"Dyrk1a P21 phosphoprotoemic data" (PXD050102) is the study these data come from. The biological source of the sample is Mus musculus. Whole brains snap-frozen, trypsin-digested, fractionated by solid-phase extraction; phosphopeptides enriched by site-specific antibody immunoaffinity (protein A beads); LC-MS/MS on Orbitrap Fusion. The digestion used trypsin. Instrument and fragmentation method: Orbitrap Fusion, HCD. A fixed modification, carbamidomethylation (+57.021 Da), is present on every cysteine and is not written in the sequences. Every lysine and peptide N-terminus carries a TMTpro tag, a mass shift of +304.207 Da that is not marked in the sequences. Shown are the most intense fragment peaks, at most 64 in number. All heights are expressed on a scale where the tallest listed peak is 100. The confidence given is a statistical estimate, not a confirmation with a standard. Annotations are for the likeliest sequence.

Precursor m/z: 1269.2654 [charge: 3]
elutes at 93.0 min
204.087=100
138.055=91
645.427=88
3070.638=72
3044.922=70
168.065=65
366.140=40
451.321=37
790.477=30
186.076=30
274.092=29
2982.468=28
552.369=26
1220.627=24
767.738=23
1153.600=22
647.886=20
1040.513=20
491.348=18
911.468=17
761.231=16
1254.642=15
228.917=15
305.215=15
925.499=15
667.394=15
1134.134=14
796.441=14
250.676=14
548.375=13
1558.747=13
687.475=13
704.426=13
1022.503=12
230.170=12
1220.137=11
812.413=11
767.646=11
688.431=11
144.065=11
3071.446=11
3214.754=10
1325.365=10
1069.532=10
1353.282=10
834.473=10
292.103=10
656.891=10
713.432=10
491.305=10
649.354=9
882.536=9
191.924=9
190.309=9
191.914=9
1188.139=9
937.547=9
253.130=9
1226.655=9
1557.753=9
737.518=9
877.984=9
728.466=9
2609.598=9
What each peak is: 451.321 = y1, 552.369 = y2, 1153.600 = y7, 647.886 = b7-H3PO4(2+), 1040.513 = y6, 911.468 = y5, 1254.642 = y8, 305.215 = whole tag, 667.394 = y3, 796.441 = y4, 704.426 = b8-H3PO4(2+), 1022.503 = y6-H2O, 1069.532 = b14-H3PO4(2+), 834.473 = b10-H3PO4(2+), 737.518 = b1, 877.984 = b11-H3PO4(2+)
ID: KSS(ph)SSVQLMESSES(ph)TNTTIEDEDTK (less likely) or KSSSS(ph)VQLMESSES(ph)TNTTIEDEDTK (less likely) or KS(ph)SSSVQLMESSES(ph)TNTTIEDEDTK (less likely) or KSSS(ph)SVQLMESSES(ph)TNTTIEDEDTK (less likely)
The doubt is over which residue is modified.
Measured neutral mass: 3804.774 Da